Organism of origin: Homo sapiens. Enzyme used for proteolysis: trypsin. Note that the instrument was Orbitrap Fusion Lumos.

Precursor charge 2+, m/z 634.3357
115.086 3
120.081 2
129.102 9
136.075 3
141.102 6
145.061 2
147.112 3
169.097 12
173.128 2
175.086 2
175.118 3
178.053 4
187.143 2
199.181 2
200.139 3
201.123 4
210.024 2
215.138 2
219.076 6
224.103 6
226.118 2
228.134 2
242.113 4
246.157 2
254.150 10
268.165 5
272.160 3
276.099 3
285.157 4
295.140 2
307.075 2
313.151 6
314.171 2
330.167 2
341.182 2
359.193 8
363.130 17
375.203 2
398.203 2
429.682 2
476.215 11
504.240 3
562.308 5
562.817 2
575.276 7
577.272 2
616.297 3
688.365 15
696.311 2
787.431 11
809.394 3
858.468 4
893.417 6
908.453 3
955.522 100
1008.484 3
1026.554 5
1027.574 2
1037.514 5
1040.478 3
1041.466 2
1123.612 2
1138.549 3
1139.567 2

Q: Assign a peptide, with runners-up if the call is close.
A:
1) GSPAPAVLAEEAR (confidence 0.99)

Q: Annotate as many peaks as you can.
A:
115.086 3 unknown
120.081 2 unknown
129.102 9 unknown
136.075 3 unknown
141.102 6 internal PA-CO
145.061 2 b2+
147.112 3 unknown
169.097 12 internal PA
173.128 2 unknown
175.086 2 unknown
175.118 3 y1+
178.053 4 unknown
187.143 2 unknown
199.181 2 unknown
200.139 3 unknown
201.123 4 unknown
210.024 2 unknown
215.138 2 unknown
219.076 6 unknown
224.103 6 b3-H2O+
226.118 2 unknown
228.134 2 unknown
242.113 4 b3+
246.157 2 y2+
254.150 10 unknown
268.165 5 internal PAV
272.160 3 unknown
276.099 3 unknown
285.157 4 a4+
295.140 2 b4-H2O+
307.075 2 unknown
313.151 6 b4+
314.171 2 internal LAE
330.167 2 unknown
341.182 2 unknown
359.193 8 unknown
363.130 17 unknown
375.203 2 y3+
398.203 2 unknown
429.682 2 unknown
476.215 11 unknown
504.240 3 y4+
562.308 5 y11++
562.817 2 unknown
575.276 7 y5+
577.272 2 unknown
616.297 3 unknown
688.365 15 y6+
696.311 2 unknown
787.431 11 y7+
809.394 3 unknown
858.468 4 y8+
893.417 6 unknown
908.453 3 unknown
955.522 100 y9+
1008.484 3 unknown
1026.554 5 y10+
1027.574 2 unknown
1037.514 5 unknown
1040.478 3 unknown
1041.466 2 unknown
1123.612 2 y11+
1138.549 3 unknown
1139.567 2 unknown

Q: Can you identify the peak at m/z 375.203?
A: m/z 375.203 is assigned as y3+, that is, the last 3 residues (EAR), charge 1+.

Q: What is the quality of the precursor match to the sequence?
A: Error 0.0 ppm vs. calculated m/z 634.3357.